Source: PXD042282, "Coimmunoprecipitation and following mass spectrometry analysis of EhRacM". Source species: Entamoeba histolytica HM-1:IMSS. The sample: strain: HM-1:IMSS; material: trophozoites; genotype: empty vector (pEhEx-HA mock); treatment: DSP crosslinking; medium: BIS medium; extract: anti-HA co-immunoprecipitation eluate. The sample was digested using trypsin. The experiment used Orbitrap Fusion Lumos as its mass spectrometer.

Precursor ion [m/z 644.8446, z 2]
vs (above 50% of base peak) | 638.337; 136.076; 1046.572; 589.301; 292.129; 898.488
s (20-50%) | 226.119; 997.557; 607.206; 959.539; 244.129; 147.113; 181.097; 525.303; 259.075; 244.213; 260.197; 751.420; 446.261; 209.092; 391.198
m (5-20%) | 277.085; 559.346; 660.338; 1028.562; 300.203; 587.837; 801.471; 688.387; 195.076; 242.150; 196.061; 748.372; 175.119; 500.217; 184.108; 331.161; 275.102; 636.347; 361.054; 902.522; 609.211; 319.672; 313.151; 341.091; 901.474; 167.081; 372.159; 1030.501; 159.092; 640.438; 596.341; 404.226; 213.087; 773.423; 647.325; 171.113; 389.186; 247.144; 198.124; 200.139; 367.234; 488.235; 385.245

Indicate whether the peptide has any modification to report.
Negative.

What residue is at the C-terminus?
The residue is arginine (R).

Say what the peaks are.
175.119 = y1 +R, 404.226 = y4 +TAG, 638.337 = y6 +PH, 319.672 = y6 2+, 751.420 = y7 +L, 898.488 = y8 +F, 997.557 = y9 +V, 292.129 = b2 +YQ, 391.198 = b3 +V, 275.102 = b2-NH3, 136.076 = Imm-Y

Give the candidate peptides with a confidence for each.
#1 YQVFLPHTAGR | confident, 99%

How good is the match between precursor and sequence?
From the calculated m/z, 644.8435, an error of +1.7 ppm follows.

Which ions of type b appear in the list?
b2 and b3.